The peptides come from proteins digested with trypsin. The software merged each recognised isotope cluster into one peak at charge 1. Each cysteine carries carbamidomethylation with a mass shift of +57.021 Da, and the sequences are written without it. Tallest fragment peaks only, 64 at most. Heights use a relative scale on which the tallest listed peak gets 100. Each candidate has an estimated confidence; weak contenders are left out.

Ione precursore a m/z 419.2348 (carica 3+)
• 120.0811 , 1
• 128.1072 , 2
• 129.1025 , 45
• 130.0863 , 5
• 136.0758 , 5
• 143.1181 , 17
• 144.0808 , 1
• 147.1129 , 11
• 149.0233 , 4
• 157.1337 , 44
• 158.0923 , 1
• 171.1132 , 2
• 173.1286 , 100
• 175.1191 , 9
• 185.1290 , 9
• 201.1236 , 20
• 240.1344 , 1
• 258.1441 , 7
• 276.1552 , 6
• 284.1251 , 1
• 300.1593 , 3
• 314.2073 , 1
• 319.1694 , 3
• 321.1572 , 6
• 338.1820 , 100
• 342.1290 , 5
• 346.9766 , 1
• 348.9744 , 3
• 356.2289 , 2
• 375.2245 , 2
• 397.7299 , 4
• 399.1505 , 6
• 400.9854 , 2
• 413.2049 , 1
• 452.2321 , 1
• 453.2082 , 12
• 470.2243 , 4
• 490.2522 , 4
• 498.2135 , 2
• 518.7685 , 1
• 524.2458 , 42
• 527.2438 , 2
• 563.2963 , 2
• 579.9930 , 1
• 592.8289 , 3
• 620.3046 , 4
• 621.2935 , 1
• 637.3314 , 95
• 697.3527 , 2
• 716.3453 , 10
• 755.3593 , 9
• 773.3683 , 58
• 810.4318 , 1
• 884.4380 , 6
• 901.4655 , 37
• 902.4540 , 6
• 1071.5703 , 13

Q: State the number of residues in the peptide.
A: It contains 12 residues.

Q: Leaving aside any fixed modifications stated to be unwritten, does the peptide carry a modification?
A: No, none.

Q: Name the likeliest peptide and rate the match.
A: ALGIKGPEDVEK 0.99

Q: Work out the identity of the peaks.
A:
y1 147.1129
y2 276.1552
y3 375.2245
y4 490.2522
y6 716.3453
y7 773.3683
y8 901.4655
y10 1071.5703
y11^2 592.8289
b2 185.1290
y1-H2O 129.1025
y1-NH3 130.0863
y2-H2O 258.1441
y7-H2O 755.3593
y8-NH3 884.4380
a2 157.1337
int. GPE 284.1251
int. PED 342.1290
int. GIKG 356.2289
int. GPED 399.1505

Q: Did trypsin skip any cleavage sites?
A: Cleavage did not occur after K5; the total is 1.

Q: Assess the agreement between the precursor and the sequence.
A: Theoretical m/z = 419.2346, thus error = +0.5 ppm.

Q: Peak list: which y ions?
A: y1, y2, y3, y4, y6, y7, y8, y10 and y11.

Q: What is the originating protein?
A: Isoleucine--tRNA ligase, cytoplasmic (LOC113503469, A0A7E5WKN8, Trichoplusia ni), residues 102 to 113.